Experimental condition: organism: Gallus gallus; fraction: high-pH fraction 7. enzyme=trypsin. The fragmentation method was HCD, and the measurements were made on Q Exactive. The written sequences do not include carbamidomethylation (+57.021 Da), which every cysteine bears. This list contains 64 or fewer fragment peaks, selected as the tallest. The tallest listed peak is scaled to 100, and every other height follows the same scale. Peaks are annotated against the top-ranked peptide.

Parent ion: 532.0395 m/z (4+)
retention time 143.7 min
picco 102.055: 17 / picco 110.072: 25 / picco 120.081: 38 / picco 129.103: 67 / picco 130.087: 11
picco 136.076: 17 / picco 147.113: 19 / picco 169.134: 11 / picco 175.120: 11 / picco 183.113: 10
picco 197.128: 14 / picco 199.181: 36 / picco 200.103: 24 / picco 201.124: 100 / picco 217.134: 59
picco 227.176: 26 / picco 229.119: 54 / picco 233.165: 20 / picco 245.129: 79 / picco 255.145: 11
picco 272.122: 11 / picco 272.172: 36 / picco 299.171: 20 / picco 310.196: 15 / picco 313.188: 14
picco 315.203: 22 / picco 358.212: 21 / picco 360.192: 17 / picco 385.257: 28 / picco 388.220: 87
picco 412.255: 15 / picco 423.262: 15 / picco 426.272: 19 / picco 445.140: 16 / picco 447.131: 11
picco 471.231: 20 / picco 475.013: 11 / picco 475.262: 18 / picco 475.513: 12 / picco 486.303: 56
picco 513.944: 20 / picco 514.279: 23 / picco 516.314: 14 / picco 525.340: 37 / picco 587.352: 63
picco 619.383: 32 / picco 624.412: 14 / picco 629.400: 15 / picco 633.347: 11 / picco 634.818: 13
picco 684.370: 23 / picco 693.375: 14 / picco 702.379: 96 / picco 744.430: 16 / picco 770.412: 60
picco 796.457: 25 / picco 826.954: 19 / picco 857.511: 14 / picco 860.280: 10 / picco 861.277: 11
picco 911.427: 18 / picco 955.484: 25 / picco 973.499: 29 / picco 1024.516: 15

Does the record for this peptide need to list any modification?
No, none to report.

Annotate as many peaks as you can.
y1 +K (147.113); y4 +PSG (388.220); y5 +K (516.314); y6 +L (629.400); y6++ (315.203); y7 +D (744.430); y8 +L (857.511); y12++ (693.375); y14++ +PG (770.412); y14+++ (513.944); y15++ +L (826.954); y17++++ +PF (475.013); b2 +VE (229.119); b11++ (634.818); y1-H2O (129.103); y1-NH3 (130.087); y12-H2O++ (684.370); a2 (201.124); internal-KPS (313.188); internal-PFL (358.212); imm(E) (102.055); imm(H) (110.072); imm(F) (120.081); imm(Y) (136.076); y17++++ M+1 (475.262); y17++++ M+2 (475.513); y14+++ M+1 (514.279)

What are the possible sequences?
VEPFLPGHYEVLDLKPSGK
Estimated probability: 99%
Other candidates: none close
Apparently also in the isolation window: ILAQVVGDVDTTLPR, charge 3, m/z 532.97; its peaks: y1 (175.120); b2 (227.176); y2 (272.172); y3 (385.257); b4 (426.272); y4 (486.303); b5 (525.340); y5 (587.352); b6 (624.412); y6 (702.379); b8 (796.457); y9 (973.499)